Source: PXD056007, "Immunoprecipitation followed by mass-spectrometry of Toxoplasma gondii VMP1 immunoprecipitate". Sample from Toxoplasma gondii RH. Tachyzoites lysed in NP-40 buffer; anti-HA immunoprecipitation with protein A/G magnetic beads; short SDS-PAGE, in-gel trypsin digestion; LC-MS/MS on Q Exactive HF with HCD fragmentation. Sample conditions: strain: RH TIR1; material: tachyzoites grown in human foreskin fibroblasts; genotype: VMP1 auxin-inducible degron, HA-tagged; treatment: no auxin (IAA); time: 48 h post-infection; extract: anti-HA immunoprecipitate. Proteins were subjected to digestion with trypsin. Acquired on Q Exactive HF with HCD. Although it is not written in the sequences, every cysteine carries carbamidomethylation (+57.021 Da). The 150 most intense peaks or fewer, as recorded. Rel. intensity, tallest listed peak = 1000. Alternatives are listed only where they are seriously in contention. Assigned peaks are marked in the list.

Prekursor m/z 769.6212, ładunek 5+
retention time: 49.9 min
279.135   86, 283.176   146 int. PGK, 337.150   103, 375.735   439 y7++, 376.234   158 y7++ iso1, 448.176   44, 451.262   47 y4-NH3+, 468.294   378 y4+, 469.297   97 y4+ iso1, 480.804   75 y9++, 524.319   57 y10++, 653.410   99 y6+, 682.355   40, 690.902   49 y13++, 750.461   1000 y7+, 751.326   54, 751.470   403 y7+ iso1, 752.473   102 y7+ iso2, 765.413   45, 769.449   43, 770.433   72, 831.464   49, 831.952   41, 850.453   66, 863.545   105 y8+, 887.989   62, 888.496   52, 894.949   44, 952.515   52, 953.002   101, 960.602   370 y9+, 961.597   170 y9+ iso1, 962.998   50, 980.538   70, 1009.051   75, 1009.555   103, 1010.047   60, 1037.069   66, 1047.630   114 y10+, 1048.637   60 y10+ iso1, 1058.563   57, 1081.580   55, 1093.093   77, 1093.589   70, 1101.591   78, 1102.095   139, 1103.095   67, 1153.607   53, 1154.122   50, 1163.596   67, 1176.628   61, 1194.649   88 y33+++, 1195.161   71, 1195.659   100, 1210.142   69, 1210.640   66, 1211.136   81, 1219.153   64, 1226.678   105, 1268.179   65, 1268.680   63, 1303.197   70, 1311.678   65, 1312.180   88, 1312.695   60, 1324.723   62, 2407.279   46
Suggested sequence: DFGQLFNLPGRPGVRPLNQDLEVSFSPLPGKPPVR (0.90)
PTMs: none | Monoisotopic mass: 3843.0584 Da | Precursor error: +2.9 ppm | Bond coverage: 8 of 34 | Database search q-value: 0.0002 | Protein's organism: Toxoplasma gondii | Neutral mass: 3843.070 Da